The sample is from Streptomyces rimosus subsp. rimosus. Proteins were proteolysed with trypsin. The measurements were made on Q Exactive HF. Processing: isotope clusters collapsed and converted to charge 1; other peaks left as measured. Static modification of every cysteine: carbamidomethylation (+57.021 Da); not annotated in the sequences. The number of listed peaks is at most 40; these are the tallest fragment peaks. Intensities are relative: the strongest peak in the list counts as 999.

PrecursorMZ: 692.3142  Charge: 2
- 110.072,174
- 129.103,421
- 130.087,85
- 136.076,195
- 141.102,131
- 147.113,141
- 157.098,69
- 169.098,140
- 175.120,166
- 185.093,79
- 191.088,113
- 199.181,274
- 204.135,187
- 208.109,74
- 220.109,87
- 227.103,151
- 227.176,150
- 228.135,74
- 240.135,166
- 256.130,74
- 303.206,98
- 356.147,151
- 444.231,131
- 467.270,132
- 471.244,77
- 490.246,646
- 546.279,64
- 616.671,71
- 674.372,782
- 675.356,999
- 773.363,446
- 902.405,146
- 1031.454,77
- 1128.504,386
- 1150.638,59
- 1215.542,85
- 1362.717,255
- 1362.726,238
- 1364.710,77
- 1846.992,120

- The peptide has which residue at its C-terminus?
  Arginine [R].

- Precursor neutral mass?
  Taking the proton mass 1.00728 off the m/z and then multiplying by 2 gives 1382.614 Da.

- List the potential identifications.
  APSPEEPADPMSR (confidence 99%)

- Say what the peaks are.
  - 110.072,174 unassigned
- 129.103,421 unassigned
- 130.087,85 unassigned
- 136.076,195 unassigned
- 141.102,131 a2
- 147.113,141 unassigned
- 157.098,69 unassigned
- 169.098,140 b2
- 175.120,166 y1
- 185.093,79 unassigned
- 191.088,113 unassigned
- 199.181,274 unassigned
- 204.135,187 unassigned
- 208.109,74 unassigned
- 220.109,87 unassigned
- 227.103,151 unassigned
- 227.176,150 unassigned
- 228.135,74 a3
- 240.135,166 unassigned
- 256.130,74 b3
- 303.206,98 unassigned
- 356.147,151 internal PEE
- 444.231,131 unassigned
- 467.270,132 unassigned
- 471.244,77 unassigned
- 490.246,646 y4
- 546.279,64 unassigned
- 616.671,71 unassigned
- 674.372,782 unassigned
- 675.356,999 unassigned
- 773.363,446 y7
- 902.405,146 y8
- 1031.454,77 y9
- 1128.504,386 y10
- 1150.638,59 unassigned
- 1215.542,85 y11
- 1362.717,255 unassigned
- 1362.726,238 unassigned
- 1364.710,77 unassigned
- 1846.992,120 unassigned

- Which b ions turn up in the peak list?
  b2 and b3.

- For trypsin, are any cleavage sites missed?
  None.

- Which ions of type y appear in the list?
  y1, y4, y7, y8, y9, y10 and y11.

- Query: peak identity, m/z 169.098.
  The ion b2 accounts for m/z 169.098: the first 2 residues (AP), charge 1+.